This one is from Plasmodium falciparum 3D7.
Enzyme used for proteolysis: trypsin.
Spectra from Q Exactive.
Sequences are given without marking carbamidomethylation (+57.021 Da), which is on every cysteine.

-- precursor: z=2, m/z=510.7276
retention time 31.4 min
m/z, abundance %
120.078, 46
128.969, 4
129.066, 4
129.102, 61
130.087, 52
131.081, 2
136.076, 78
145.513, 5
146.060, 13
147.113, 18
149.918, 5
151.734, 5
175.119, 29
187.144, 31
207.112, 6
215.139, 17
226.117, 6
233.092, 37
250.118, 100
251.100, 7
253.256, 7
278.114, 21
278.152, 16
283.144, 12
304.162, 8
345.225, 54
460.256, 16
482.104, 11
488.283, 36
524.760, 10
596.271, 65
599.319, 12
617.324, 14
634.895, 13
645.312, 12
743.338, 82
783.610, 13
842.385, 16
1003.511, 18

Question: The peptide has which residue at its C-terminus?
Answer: Lysine [K].

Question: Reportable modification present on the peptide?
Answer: The answer is no.

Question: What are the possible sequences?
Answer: NYFSSGSMK
Estimated probability: 0.95

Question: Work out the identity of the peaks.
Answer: 120.08: imm(F), 129.10: y1-H2O, 130.09: y1-NH3, 136.08: imm(Y), 147.11: y1, 250.12: a2, 278.11: b2, 278.15: y2, 596.27: y6, 743.34: y7

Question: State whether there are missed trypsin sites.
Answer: None.

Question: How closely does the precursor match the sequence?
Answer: The expected m/z is 510.7264, making the error +2.4 ppm.

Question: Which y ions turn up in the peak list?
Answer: y1, y2, y6 and y7.